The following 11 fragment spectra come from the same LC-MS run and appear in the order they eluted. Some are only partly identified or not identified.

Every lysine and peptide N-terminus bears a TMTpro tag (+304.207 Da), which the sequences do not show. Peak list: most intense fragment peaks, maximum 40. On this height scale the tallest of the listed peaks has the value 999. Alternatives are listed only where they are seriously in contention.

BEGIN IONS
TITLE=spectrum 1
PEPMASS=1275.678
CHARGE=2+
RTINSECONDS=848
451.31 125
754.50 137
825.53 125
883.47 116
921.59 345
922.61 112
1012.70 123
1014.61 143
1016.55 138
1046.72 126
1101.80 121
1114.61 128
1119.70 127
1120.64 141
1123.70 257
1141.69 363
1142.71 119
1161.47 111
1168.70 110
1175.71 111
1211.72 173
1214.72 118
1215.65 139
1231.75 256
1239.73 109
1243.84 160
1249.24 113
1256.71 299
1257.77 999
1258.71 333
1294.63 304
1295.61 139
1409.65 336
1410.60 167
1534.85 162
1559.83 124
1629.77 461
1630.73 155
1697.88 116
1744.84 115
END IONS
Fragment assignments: y1 +K at 451.31 | y3 +KE at 1012.70 | y4 +E at 1141.69 | y5 +D at 1256.71 | y7 +YD at 1534.85 | y8 +Y at 1697.88 | b6 at 1016.55 | b8 +YD at 1294.63 | b9 +D at 1409.65 | y4-H2O at 1123.70 | y5-NH3 at 1239.73 | a5 at 825.53 | y4 isotope at 1142.71 | b8 isotope at 1295.61 | b9 isotope at 1410.60
Likeliest peptide: TGLYNYYDDEKEK (prob. 0.99)
PTMs: only the fixed ones; Cleavages seen: 6 of 12; Species: Homo sapiens

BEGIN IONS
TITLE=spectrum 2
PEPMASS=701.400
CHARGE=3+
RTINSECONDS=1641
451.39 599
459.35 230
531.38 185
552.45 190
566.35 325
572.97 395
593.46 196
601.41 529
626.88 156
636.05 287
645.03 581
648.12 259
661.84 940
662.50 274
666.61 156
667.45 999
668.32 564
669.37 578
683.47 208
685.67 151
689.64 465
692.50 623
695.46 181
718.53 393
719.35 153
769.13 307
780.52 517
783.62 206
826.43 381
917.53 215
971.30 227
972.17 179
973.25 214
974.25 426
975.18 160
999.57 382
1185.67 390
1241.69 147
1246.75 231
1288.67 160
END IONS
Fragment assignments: y1 +K at 451.39 | y2 +D at 566.35 | y3 +T at 667.45 | y4 +L at 780.52 | y5 +H at 917.53 | y5 2+ at 459.35 | y6 2+ +W at 552.45 | b4 at 692.50 | b7 +PPI at 999.57 | b8 +W at 1185.67 | b8 2+ at 593.46 | b9 2+ +H at 661.84 | b10 2+ +L at 718.53 | b11 2+ +T at 769.13 | b12 2+ +D at 826.43 | p-H2O 3+ at 695.46 | y3 isotope at 668.32
Likeliest peptide: QGTTPPIWHLTDK (prob. 0.99)
PTMs: only the fixed ones; Cleavages seen: 7 of 12; Species: Homo sapiens

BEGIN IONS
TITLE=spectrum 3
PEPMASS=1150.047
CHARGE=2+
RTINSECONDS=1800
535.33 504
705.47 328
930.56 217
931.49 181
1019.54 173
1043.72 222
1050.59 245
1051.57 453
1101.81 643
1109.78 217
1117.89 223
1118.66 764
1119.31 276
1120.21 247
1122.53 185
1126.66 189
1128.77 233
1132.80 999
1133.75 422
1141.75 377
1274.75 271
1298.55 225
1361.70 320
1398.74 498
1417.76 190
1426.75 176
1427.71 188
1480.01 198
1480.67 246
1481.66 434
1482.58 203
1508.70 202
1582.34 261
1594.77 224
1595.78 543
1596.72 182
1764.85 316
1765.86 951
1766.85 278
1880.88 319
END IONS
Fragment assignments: y9 at 930.56 | y17 at 1764.85 | b2 +DD at 535.33 | b11 at 1426.75 | b8-H2O at 1122.53 | b4 or y6 at 705.47 | y15 or b13 at 1594.77 | b11 isotope at 1427.71
Likeliest peptide: DDGISFSNQTGPAWAGSER (prob. 0.90)
PTMs: only the fixed ones; Cleavages seen: 3 of 18; Species: Homo sapiens

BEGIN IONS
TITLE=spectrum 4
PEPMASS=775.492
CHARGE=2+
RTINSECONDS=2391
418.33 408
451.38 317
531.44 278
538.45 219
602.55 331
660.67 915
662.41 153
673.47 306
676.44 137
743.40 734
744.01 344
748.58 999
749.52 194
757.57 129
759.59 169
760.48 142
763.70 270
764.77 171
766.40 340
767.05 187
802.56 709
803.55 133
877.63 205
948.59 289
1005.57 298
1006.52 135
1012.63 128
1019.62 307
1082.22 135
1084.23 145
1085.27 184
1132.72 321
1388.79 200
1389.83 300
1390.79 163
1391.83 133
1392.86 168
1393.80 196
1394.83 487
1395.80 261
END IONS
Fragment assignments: y1 +K at 451.38 | y2 +S at 538.45 | y4 +PL at 748.58 | y5 +E at 877.63 | y6 +A at 948.59 | y7 +A at 1019.62 | y8 +L at 1132.72 | b1 +L at 418.33 | b2 +L at 531.44 | b3 +A at 602.55 | b4 +A at 673.47 | b5 +E at 802.56 | b7 +PL at 1012.63 | p-H2O 2+ at 766.40 | y4 isotope at 749.52 | b5 isotope at 803.55
Likeliest peptide: LLAAEPLSK (prob. 0.99)
PTMs: only the fixed ones; Cleavages seen: 7 of 8; Species: Homo sapiens

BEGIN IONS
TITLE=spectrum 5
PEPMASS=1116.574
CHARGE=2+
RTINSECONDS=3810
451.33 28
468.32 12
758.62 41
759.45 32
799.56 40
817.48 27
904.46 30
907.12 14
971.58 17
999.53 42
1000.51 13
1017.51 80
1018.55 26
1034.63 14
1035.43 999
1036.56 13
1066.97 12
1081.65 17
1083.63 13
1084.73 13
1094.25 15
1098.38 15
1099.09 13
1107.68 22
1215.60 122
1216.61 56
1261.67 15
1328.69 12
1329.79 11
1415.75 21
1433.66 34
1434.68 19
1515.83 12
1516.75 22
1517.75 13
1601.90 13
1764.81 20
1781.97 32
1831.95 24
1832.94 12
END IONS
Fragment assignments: y1 +K at 451.33 | y4 +NSF at 799.56 | y6 +GD at 971.58 | y8 +PF at 1215.60 | b1 +Y at 468.32 | b4 +YGE at 817.48 | b5 +S at 904.46 | b6 +L at 1017.51 | b8 +PF at 1261.67 | b10 +GD at 1433.66 | b13 +NSF at 1781.97 | b6-H2O at 999.53 | p-H2O 2+ at 1107.68 | b6-H2O isotope at 1000.51 | b6 isotope at 1018.55 | y8 isotope at 1216.61 | b10 isotope at 1434.68
Likeliest peptide: YYGESLPFGDNSFK (prob. 0.99)
PTMs: only the fixed ones; Cleavages seen: 7 of 13; Species: Homo sapiens

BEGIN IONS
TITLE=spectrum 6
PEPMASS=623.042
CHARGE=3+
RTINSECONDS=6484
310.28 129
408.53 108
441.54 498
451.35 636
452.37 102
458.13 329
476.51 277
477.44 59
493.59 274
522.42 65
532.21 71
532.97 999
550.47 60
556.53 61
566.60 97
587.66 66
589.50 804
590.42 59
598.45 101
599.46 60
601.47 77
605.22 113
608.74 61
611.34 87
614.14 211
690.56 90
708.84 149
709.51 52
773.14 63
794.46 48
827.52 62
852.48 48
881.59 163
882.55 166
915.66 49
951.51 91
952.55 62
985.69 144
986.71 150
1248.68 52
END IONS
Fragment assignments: y1 +K at 451.35 | y2 +A at 522.42 | y3 2+ +P at 310.28 | y4 +A at 690.56 | b5 at 852.48 | b6 +V at 951.51 | b6 2+ at 476.51 | b7 2+ +I at 532.97 | b8 2+ +L at 589.50 | b9 +A at 1248.68 | b11 2+ +PA at 708.84 | y1 isotope at 452.37 | b6 isotope at 952.55
Likeliest peptide: DDLFGVILAPAK (prob. 0.90)
PTMs: only the fixed ones; Cleavages seen: 7 of 11; Species: Homo sapiens

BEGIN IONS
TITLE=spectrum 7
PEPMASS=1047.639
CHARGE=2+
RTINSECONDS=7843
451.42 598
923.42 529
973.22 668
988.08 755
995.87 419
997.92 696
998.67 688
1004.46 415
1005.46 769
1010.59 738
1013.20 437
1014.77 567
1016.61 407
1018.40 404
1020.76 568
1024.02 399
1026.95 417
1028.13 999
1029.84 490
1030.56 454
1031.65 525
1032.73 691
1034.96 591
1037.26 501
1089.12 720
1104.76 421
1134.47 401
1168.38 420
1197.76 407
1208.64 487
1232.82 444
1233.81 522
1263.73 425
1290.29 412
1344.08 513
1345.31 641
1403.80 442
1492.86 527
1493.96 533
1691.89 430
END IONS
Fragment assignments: y1 +K at 451.42 | y8 at 1032.73 | b9 at 1232.82
Likeliest peptide: LDLSVTEAVVAGIAK (prob. 0.60); or VQELVSALERLTK (prob. 0.05); or none of these (prob. 0.35)
More than one peptide fits the precursor and some of the fragments.

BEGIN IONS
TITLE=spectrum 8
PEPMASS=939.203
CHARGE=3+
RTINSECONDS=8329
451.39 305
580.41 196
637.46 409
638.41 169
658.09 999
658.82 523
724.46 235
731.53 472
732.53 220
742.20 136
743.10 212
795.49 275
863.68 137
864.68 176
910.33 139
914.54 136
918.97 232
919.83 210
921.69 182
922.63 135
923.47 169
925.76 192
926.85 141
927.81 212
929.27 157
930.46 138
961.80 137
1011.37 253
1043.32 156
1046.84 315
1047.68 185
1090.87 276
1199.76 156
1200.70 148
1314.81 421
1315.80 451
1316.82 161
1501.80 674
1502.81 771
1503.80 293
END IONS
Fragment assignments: y1 +K at 451.39 | y2 +E at 580.41 | y3 +G at 637.46 | y4 +S at 724.46 | y5 +A at 795.49 | y10 at 1314.81 | y10 2+ at 658.09 | y17 2+ at 1043.32 | b4 at 731.53 | b11 at 1501.80 | b15 2+ at 961.80 | b16 2+ +V at 1011.37 | b17 2+ +A at 1046.84 | y20 2+ or y9-H2O at 1199.76 | y3 isotope at 638.41 | b4 isotope at 732.53 | b11 isotope at 1502.81
Likeliest peptide: ISLLPNDEDSLPPLLVASGEK (prob. 0.90)
PTMs: only the fixed ones; Cleavages seen: 8 of 20; Species: Homo sapiens

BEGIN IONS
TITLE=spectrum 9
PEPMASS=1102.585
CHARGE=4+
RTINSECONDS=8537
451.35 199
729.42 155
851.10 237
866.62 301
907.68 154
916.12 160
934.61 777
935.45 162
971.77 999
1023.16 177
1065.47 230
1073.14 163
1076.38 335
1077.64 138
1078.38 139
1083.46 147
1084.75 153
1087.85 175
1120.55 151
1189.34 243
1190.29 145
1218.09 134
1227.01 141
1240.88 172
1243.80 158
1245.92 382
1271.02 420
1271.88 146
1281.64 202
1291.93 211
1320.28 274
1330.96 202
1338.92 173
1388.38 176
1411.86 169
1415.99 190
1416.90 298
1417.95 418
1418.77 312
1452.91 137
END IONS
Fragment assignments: y1 +K at 451.35 | y3 +YD at 729.42 | y4 +H at 866.62 | y6 +AQ at 1065.47 | y18 2+ at 1271.02 | y26 3+ at 1243.80 | y28 3+ +FN at 1330.96 | b7 at 1120.55 | b11 2+ at 934.61 | b16 2+ at 1189.34 | b17 2+ +L at 1245.92 | b18 2+ +W at 1338.92 | b19 2+ +V at 1388.38 | b27 3+ or y27 3+ at 1281.64
Likeliest peptide: LFNPNDDGKEEPPTTLLWVQYYLAQHYDK (prob. 0.99)
PTMs: only the fixed ones; Cleavages seen: 12 of 28; Species: Homo sapiens

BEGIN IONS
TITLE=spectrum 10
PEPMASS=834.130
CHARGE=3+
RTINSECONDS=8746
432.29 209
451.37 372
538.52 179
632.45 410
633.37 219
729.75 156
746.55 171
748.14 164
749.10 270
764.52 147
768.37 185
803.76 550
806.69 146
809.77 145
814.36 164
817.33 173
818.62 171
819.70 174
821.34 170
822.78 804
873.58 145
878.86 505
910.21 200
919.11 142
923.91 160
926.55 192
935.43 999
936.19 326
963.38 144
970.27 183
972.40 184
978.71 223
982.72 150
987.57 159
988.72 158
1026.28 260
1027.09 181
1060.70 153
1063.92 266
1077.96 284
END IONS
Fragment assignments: y4 at 432.29 | y6 +SL at 632.45 | y8 +QI at 873.58 | y9 +N at 987.57 | b4 at 764.52 | b12 2+ at 814.36 | b13 2+ +Q at 878.86 | b14 2+ +I at 935.43 | b15 2+ +S at 978.71 | b17 2+ +LG at 1063.92 | b16-H2O 2+ at 1026.28 | y6 isotope at 633.37
Likeliest peptide: FLAQLSEFATTNQISLGSLR (prob. 0.90)
PTMs: only the fixed ones; Cleavages seen: 8 of 19; Species: Homo sapiens

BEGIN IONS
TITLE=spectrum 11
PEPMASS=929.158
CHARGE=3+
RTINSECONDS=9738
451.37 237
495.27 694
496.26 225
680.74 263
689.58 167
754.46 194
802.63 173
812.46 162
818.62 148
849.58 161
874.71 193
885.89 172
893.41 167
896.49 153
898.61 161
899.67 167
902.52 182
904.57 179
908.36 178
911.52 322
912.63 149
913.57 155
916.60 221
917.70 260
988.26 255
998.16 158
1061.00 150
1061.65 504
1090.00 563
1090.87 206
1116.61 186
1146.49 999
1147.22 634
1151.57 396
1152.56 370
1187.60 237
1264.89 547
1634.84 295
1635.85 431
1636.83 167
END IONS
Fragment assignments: y4 at 495.27 | y7 +FGL at 812.46 | y10 +PEL at 1151.57 | b4 at 689.58 | b5 +L at 802.63 | b6 +N at 916.60 | b8 +SL at 1116.61 | b12 at 1634.84 | b16 2+ at 1061.00 | b17 2+ +G at 1090.00 | b18 2+ +L at 1146.49 | b6-H2O at 898.61 | b6-NH3 at 899.67 | y4 isotope at 496.26
Likeliest peptide: ATLVLNSLQDFQPELFGLPSYE (prob. 0.90)
PTMs: only the fixed ones; Cleavages seen: 9 of 21; Species: Homo sapiens

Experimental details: Biological source: Homo sapiens. HEK293T cells were subjected to Torin1 treatment or withdrawal of single amino acids, and newly synthesized proteins were labelled with azidohomoalanine, enriched on streptavidin and quantified by TMTpro 16plex. Sample details: strain: HEK293T; material: cultured cells; extract: AHA-labelled newly synthesized proteins, streptavidin enrichment. Protease for the digest: trypsin. For these measurements the instrument was Orbitrap Fusion Lumos and fragmentation was done by CID. The fragment scans are low resolution (about ±0.5 m/z).